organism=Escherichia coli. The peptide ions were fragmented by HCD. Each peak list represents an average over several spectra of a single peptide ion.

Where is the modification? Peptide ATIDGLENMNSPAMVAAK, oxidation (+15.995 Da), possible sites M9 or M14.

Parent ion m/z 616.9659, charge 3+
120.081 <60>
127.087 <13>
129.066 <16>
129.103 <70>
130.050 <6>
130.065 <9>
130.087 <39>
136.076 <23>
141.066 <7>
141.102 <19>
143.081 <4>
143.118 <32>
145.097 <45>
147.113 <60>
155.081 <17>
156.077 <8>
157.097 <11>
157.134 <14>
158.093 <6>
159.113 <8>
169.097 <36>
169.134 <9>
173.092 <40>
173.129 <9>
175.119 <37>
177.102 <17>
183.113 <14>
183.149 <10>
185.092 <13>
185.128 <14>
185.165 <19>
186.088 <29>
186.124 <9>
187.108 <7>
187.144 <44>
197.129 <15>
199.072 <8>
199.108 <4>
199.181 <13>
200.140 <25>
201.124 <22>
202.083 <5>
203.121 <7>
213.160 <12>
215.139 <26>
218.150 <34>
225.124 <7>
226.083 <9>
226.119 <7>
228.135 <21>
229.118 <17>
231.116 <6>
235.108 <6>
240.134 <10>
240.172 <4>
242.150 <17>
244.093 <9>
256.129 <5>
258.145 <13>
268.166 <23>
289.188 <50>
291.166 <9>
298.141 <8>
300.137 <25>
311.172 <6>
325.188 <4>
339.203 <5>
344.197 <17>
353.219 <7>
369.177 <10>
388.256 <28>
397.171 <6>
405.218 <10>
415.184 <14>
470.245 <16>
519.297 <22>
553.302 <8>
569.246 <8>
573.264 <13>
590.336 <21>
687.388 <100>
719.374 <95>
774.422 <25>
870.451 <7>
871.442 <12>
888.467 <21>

Localized to M9: ATIDGLENM[Oxidation]NSPAMVAAK. For y_5 at 519.297, y_7 at 687.388 and y_8 at 774.422, M9 gives a match and placement on M14 gives none.

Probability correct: 0.99
Marked peaks: [(147.113, "y_1"), (218.150, "y_2"), (289.188, "y_3"), (145.097, "y_3(2+)"), (388.256, "y_4"), (519.297, "y_5"), (590.336, "y_6"), (687.388, "y_7"), (344.197, "y_7(2+)"), (774.422, "y_8"), (888.467, "y_9"), (173.092, "b_2"), (129.103, "y_1-18"), (130.087, "y_1-17"), (200.140, "y_2-18"), (201.124, "y_2-17"), (870.451, "y_9-18"), (871.442, "y_9-17"), (155.081, "b_2-18"), (268.166, "b_3-18"), (553.302, "b_6-18"), (242.150, "int(VAA)"), (256.129, "int(SPA)"), (300.137, "int(PAM)"), (415.184, "int(DGLE)"), (470.245, "int(PAMVA)")]